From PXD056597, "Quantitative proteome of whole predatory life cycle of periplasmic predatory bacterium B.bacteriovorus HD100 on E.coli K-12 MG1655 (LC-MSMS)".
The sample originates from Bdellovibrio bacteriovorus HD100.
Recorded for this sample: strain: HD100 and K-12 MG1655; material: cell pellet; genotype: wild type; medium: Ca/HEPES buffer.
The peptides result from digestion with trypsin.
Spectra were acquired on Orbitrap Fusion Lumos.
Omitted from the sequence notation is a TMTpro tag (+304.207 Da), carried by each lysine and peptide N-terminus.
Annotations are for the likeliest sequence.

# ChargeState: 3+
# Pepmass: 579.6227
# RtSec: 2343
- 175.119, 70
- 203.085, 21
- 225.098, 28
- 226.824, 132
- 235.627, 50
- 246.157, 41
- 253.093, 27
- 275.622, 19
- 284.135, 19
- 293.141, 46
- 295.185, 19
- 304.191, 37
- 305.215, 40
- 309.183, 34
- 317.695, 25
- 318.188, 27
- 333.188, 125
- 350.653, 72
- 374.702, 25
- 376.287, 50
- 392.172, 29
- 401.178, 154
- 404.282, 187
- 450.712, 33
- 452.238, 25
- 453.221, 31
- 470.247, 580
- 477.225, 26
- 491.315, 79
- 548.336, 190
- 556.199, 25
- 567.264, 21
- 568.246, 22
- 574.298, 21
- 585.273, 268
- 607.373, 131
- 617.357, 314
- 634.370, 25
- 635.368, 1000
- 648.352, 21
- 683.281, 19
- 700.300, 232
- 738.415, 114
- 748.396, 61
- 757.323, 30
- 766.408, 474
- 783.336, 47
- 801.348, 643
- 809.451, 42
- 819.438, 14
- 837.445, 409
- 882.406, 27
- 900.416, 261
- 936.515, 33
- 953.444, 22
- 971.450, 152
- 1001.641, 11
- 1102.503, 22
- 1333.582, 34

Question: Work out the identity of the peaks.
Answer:
| m/z | ion |
|---|---|
| 175.119 | y1+ |
| 203.085 | int(MA) |
| 225.098 | int(HS) |
| 235.627 | y4++ |
| 246.157 | y2+ |
| 253.093 | int(DH) |
| 284.135 | y5-H2O++ |
| 293.141 | y5++ |
| 305.215 | intact tag |
| 333.188 | y3+ |
| 350.653 | y6++ |
| 376.287 | a1+ |
| 392.172 | y7-H2O++ |
| 401.178 | y7++ |
| 404.282 | b1+ |
| 450.712 | y8++ |
| 452.238 | y4-H2O+ |
| 453.221 | y4-NH3+ |
| 470.247 | y4+ |
| 477.225 | y9-H2O++ |
| 491.315 | b2+ |
| 548.336 | b3+ |
| 567.264 | y5-H2O+ |
| 568.246 | y5-NH3+ |
| 585.273 | y5+ |
| 607.373 | a4+ |
| 617.357 | b4-H2O+ |
| 635.368 | b4+ |
| 700.300 | y6+ |
| 738.415 | a5+ |
| 748.396 | b5-H2O+ |
| 766.408 | b5+ |
| 783.336 | y7-H2O+ |
| 801.348 | y7+ |
| 809.451 | a6+ |
| 819.438 | b6-H2O+ |
| 837.445 | b6+ |
| 882.406 | y8-H2O+ |
| 900.416 | y8+ |
| 936.515 | b7+ |
| 953.444 | y9-H2O+ |
| 971.450 | y9+ |
| 1102.503 | y10+ |
| 1333.582 | y13+ |

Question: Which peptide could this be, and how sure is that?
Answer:
* VSGSMAVTDDHSAR [0.99]

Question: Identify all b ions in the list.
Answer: b1, b2, b3, b4, b5, b6 and b7.

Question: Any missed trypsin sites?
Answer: No, none.

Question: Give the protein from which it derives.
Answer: Lipopolysaccharide biosynthesis protein (rffA, Q6MLY2), residues 336 to 349.

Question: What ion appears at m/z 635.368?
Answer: m/z 635.368 corresponds to b4+, i.e. the first 4 residues (VSGS), charge 1+.